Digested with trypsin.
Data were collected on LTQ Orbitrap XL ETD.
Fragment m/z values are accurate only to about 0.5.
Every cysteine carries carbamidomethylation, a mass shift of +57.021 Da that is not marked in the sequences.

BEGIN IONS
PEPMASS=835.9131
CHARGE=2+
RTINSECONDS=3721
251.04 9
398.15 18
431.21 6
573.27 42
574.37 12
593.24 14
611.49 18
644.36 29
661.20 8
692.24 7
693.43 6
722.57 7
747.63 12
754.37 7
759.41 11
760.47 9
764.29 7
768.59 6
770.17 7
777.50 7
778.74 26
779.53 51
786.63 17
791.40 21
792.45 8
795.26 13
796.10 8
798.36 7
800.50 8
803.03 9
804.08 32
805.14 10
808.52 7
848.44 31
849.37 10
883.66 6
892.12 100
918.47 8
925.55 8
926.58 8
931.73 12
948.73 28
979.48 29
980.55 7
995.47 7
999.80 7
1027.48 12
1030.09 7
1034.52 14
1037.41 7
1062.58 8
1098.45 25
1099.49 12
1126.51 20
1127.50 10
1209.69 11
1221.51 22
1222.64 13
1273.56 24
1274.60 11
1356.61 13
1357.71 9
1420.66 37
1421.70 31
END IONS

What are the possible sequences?
LHFFM[Oxidation]MGFAPLTSR - 0.85; LHFFMM[Oxidation]GFAPLTSR - 0.15
Localization is not certain.

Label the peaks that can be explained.
251.04 [b2], 398.15 [b3], 573.27 [y5], 574.37 [y5 isotope], 644.36 [y6], 692.24 [b5], 779.53 [y13++], 791.40 [y7], 792.45 [y7 isotope], 795.26 [a6], 848.44 [y8], 849.37 [y8 isotope], 979.48 [y9], 980.55 [y9 isotope], 1027.48 [b8], 1098.45 [b9], 1099.49 [b9 isotope], 1126.51 [y10], 1127.50 [y10 isotope], 1273.56 [y11], 1274.60 [y11 isotope], 1420.66 [y12], 1421.70 [y12 isotope]

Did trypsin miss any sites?
None were missed.

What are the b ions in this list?
b2, b3, b5, b8 and b9.

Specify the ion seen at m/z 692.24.
Peak at m/z 692.24, assigned b5: the first 5 residues (LHFFM), charge 1+.